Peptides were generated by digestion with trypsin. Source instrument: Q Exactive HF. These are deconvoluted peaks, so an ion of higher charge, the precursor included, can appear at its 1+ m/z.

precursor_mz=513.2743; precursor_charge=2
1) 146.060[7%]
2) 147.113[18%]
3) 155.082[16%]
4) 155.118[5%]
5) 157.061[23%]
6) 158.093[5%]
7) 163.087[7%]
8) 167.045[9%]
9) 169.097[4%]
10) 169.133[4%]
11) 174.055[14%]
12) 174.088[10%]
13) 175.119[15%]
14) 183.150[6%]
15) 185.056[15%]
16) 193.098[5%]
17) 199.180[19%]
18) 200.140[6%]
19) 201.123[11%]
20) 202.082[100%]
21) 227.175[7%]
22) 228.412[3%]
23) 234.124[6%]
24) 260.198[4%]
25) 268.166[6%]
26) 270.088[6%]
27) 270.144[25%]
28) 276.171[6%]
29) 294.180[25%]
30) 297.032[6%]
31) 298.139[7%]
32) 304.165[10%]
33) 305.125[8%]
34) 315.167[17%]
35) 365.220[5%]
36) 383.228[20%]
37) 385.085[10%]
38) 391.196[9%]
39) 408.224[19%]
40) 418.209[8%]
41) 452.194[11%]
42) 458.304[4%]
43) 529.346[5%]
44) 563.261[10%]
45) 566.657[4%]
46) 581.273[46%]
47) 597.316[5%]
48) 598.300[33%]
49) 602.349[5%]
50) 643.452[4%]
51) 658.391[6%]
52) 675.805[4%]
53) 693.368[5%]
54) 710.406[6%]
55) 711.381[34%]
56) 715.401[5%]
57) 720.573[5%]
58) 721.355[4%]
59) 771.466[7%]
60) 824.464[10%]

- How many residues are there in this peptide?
  8 residues long.

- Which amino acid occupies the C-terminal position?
  Lysine, written K.

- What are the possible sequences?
  SNLIW[Trp->Kynurenin]NFK
Reliability: strong

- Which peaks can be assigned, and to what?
  147.113: y_1, 294.180: y_2, 408.224: y_3, 598.300: y_4, 711.381: y_5, 824.464: y_6, 202.082: b_2, 315.167: b_3, 276.171: y_2-H2O, 391.196: y_3-NH3, 581.273: y_4-NH3, 185.056: b_2-NH3, 298.139: b_3-NH3, 174.088: a_2, 199.180: int(LI-CO), 227.175: int(LI), 304.165: int(IW[Trp->Kynurenin]), 305.125: int(W[Trp->Kynurenin]N), 418.209: int(IW[Trp->Kynurenin]N), 452.194: int(W[Trp->Kynurenin]NF)

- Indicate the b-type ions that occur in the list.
  b2 and b3.

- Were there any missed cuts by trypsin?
  Zero.